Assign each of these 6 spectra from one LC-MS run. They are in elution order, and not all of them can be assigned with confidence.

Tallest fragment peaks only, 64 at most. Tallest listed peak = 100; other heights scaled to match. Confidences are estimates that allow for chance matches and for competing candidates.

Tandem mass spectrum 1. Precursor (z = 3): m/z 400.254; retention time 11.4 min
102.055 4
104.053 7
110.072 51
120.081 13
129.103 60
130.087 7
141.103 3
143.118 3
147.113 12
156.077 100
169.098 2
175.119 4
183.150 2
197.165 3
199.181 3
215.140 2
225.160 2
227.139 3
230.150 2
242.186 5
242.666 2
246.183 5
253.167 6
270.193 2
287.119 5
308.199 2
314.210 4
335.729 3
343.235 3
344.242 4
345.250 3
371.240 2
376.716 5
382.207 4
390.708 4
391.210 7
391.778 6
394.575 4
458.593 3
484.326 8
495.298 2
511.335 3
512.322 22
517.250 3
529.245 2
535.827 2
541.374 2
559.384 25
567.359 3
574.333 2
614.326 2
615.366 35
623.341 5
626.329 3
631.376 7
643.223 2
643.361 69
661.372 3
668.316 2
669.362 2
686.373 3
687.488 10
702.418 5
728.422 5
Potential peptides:
  KITKPIEELK (prob. 90%)
PTMs: none
Interpreted peaks: imm. E 102.06, y1-H2O 129.10, y1-NH3 130.09, y1 147.11, b2-NH3 225.16, b2 242.19, b3 343.24, p-NH3+++ 394.58, y9++ 535.83, y6 728.42

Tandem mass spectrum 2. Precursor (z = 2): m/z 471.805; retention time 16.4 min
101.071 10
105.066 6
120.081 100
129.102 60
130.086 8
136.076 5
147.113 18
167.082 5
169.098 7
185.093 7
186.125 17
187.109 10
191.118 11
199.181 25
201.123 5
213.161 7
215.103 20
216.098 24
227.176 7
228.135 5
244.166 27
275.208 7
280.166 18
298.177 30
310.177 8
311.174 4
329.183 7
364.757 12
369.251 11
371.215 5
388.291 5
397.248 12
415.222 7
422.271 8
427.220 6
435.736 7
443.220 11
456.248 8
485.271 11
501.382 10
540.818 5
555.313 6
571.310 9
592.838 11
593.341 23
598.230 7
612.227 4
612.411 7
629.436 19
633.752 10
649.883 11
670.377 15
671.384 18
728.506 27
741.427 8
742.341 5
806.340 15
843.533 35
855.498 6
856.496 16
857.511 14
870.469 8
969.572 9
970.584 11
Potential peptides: no confident match

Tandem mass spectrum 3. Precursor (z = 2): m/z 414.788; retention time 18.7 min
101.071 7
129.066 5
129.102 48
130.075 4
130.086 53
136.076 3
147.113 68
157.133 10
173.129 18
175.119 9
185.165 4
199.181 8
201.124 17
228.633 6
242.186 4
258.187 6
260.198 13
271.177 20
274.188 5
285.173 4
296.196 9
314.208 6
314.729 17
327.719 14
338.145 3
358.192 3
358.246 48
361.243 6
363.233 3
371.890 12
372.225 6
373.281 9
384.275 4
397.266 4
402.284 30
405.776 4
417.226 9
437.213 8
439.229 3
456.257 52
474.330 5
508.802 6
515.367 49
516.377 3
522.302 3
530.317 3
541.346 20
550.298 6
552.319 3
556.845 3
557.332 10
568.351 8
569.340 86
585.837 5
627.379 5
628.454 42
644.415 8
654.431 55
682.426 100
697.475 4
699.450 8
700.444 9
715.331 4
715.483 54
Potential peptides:
  LSLIKVR (prob. 95%)
PTMs: none
Interpreted peaks: a2 173.13, y1 175.12, b2 201.12, y4++ 258.19, y2 274.19, b3-H2O 296.20, b3 314.21, y5++ 314.73, y6++ 358.25, y3-H2O 384.28, y3 402.28, y4 515.37, y5 628.45, y6-H2O 697.48, y6 715.48
Likely co-fragmented peptide: AIRDLLK (2+, m/z 414.77): y1 147.11, y2 260.20, y3 373.28, b4 456.26, b5 569.34, b6 682.43

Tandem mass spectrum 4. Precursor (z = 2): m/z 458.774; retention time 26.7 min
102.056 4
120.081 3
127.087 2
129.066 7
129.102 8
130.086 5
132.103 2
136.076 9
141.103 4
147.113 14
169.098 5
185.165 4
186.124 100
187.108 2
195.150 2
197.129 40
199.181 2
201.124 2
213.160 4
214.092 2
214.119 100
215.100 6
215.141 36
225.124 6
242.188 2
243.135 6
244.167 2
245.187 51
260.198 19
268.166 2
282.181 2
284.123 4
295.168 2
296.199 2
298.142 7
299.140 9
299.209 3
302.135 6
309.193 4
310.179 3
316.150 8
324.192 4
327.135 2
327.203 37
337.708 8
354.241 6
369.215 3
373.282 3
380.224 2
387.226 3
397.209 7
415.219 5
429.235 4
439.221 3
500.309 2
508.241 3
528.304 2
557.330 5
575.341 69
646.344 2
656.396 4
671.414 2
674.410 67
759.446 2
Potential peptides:
  EIVDSILK (prob. 90%)
PTMs: none
From protein: Isoleucine--tRNA ligase (ileS, Q6LX78)
Interpreted peaks: a1 102.06, y1-H2O 129.10, y1-NH3 130.09, y1 147.11, a2 215.14, b2-H2O 225.12, y2-H2O 242.19, b2 243.14, y2 260.20, internal-VDS-H2O 284.12, internal-DSI-H2O 298.14, internal-VDS 302.14, internal-DSI 316.15, b3-H2O 324.19, y6++ 337.71, y3 373.28, internal-IVDS 415.22, internal-DSIL 429.24, b4-H2O 439.22, y5-H2O 557.33, y5 575.34, y6-H2O 656.40, y6 674.41

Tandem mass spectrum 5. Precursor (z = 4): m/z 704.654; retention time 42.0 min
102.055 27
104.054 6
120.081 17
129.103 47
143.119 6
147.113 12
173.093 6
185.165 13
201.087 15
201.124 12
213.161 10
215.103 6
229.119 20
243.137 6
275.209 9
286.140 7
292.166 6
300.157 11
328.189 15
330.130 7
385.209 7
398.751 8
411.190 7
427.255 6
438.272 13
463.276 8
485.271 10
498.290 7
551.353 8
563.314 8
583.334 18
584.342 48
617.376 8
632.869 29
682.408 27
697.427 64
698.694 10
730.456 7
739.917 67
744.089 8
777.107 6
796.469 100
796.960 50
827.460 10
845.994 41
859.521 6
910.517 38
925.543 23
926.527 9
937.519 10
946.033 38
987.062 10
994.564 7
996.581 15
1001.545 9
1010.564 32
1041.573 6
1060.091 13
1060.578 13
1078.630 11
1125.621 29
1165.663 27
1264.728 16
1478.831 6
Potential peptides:
  AKGIDVIVEAEVLDVVSGENKVIYKK (prob. 99%)
PTMs: none
From protein: NAD(P)H: rubredoxin oxidoreductase (NPOR) (MMP1259, Q6LXT8)
Interpreted peaks: imm. E 102.06, b3-H2O++ 120.08, y1-H2O 129.10, y1 147.11, internal-EA-CO 173.09, internal-VI-CO 185.17, internal-EA 201.09, internal-ID-CO 201.12, internal-VI 213.16, internal-DV 215.10, internal-ID 229.12, y2 275.21, internal-GID 286.14, internal-YK 292.17, internal-VEA 300.16, internal-IDV 328.19, internal-EAE 330.13, internal-GIDV 385.21, b8++ 398.75, internal-DVIV 427.26, y3 438.27, b9++ 463.28, b5 485.27, y4 551.35, b11++ 563.31, y10++ 583.33, b6 584.34, y11++ 632.87, y12++ 682.41, b7 697.43, y13++ 739.92, y15++ 845.99, y16++ 910.52, b9 925.54, y17-NH3++ 937.52, y17++ 946.03, b10 996.58, y18-H2O++ 1001.55, y18++ 1010.56, y19++ 1060.09, y9 1078.63, b11 1125.62, y10 1165.66, y11 1264.73, y13 1478.83

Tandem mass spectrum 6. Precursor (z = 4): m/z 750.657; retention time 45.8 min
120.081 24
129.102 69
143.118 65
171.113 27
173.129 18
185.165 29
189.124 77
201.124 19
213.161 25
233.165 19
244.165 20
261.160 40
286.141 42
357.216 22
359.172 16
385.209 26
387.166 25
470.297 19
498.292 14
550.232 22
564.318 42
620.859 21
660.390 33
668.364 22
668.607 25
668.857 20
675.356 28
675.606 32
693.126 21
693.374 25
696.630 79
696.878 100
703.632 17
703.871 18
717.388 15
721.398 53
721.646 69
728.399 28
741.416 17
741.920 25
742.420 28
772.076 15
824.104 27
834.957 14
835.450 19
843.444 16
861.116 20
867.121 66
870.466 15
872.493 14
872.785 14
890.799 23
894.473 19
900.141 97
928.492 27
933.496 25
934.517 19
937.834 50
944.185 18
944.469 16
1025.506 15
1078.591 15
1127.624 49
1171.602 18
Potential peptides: no reliable match

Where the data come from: The study covers Nitratidesulfovibrio vulgaris str. Hildenborough and Methanococcus maripaludis S2. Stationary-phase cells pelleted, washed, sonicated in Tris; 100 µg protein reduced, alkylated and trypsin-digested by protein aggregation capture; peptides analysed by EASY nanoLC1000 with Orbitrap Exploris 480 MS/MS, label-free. Recorded for this sample: treatment: monoculture; material: whole cells; medium: CCMA medium, anaerobic, 37 °C; time: stationary phase. The sample was digested using trypsin. Instrument: Orbitrap Exploris 480, HCD.